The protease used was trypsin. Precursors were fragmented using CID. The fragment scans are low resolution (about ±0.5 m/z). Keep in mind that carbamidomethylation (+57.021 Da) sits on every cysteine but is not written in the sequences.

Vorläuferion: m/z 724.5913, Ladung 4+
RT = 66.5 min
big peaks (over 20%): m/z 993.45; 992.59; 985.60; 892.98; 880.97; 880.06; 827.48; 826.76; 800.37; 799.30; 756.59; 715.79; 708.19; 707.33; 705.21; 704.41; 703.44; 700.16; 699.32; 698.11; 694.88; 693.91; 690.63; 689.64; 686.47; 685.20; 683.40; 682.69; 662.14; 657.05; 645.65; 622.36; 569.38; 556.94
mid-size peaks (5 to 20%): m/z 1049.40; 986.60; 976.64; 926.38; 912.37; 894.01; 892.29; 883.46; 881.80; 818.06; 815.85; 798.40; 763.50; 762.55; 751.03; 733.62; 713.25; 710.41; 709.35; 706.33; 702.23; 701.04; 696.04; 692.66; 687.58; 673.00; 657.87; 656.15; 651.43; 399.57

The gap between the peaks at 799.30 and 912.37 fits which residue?
Gap of 113.07 observed, consistent with residue mass 113.08 for leucine or isoleucine (L/I).

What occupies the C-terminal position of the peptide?
Lysine, symbol K.

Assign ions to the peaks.
  799.30 y7
  912.37 y8 +L
  569.38 y10(2+) +PQ
  985.60 y16(2+)
  685.20 b6
  798.40 b7 +I
  926.38 b8 +Q
  556.94 b9(2+) +W
  622.36 b10(2+) +M
  880.06 b14(2+)
  992.59 b16(2+) +PQ
  698.11 y12(2+) or y6
  762.55 y13(2+) or b19(3+)
  1049.40 y17(2+) or b17(2+)
  800.37 y7+i

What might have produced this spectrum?
RDVNEAIQWMEEKEPQLTSEDYGK
Confidence in the match: 99%
Could also be: -

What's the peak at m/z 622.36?
Ion: b10(2+). m/z: 622.36. Corresponds to the first 10 residues (RDVNEAIQWM), charge 2+.

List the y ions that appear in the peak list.
y7, y8, y10 and y16.

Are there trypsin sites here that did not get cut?
Missed after R1 and K13; count 2.